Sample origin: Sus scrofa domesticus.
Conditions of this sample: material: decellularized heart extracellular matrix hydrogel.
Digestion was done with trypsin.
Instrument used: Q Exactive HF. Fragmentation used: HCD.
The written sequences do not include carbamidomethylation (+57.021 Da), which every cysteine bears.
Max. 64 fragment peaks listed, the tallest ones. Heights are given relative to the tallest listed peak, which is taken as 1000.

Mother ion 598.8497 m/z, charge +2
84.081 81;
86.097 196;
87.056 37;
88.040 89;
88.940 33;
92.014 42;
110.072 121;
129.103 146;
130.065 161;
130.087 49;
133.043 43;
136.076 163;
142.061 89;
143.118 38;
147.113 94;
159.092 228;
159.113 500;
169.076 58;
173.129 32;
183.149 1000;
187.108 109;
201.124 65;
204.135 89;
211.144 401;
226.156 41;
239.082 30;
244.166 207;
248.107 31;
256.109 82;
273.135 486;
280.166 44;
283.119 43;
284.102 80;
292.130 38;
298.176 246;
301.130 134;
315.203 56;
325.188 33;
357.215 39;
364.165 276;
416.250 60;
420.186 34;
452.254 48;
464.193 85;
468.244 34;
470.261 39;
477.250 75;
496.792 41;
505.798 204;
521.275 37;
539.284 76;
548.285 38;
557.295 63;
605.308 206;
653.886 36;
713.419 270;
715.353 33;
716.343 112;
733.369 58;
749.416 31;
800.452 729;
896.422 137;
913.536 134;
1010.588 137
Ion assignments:
147.113 y1
244.166 y2
315.203 y3
416.250 y4
713.419 y7
357.215 y7^2
800.452 y8
913.536 y9
1010.588 y10
505.798 y10^2
187.108 b2
129.103 y1-H2O
130.087 y1-NH3
226.156 y2-H2O
298.176 y3-NH3
496.792 y10-H2O^2
159.113 a2
470.261 int PSLTA
84.081 immonium K-NH3
86.097 immonium L/I
Likeliest peptide: SVPISPSLTAPK
Posterior probability: 0.99
Mods: none; Bonds covered: 8 of 11; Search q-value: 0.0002; Neutral mass: 1195.685 Da; Stretches of unproven order: S1-V2, P6-L8
Further peaks fit a co-eluting peptide: NWYQGAICGK/2 at m/z 598.78, with y2 204.135, b2 301.130, y3 364.165, b3 464.193, y4 477.250, y5 548.285, y6 605.308, y7 733.369